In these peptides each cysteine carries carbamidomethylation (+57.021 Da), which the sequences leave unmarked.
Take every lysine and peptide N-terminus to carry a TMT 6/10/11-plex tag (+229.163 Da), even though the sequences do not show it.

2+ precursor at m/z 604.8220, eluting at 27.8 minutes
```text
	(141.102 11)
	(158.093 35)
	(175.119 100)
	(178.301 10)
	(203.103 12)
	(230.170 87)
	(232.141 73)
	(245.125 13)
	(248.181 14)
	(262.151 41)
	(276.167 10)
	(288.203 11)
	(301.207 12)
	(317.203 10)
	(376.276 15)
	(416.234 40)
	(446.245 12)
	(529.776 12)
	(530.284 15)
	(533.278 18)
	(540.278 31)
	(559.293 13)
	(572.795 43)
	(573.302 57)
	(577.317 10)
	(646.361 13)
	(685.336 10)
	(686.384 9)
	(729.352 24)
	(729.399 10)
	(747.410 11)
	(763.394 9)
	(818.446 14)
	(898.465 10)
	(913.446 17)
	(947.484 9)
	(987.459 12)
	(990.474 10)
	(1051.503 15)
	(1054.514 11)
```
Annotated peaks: 158.09 y1-NH3; 175.12 y1; 230.17 whole tag; 245.13 y2-NH3; 262.15 y2; 317.20 b1; 446.25 b2; 533.28 b3; 646.36 b4; 729.40 b5-H2O; 747.41 b5; 763.39 y7; 818.45 b6; 947.48 b7
Candidates, best first:
* SESLTAESR (prob. 99%)
Mods: only the fixed ones; Formula: C46[13C]4H86N13[15N]O20; Monoisotopic mass: 1207.6247 Da; Share of listed intensity explained: 43%; Protein match: HECT-type E3 ubiquitin transferase (Herc1, E9PZP8); Location: 1489-1497; Organism: Mus musculus; Residues whose order the peaks leave open: none

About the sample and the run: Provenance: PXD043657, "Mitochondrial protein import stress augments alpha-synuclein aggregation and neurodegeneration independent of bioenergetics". Source species: Mus musculus. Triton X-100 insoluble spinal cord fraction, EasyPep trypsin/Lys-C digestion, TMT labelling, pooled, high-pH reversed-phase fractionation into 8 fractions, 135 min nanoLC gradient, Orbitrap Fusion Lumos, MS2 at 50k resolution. Conditions of this sample: material: spinal cord, Triton X-100 insoluble fraction; extract: 0.5% Triton X-100 insoluble fraction. Digestion: trypsin. Recorded on Orbitrap Fusion Lumos.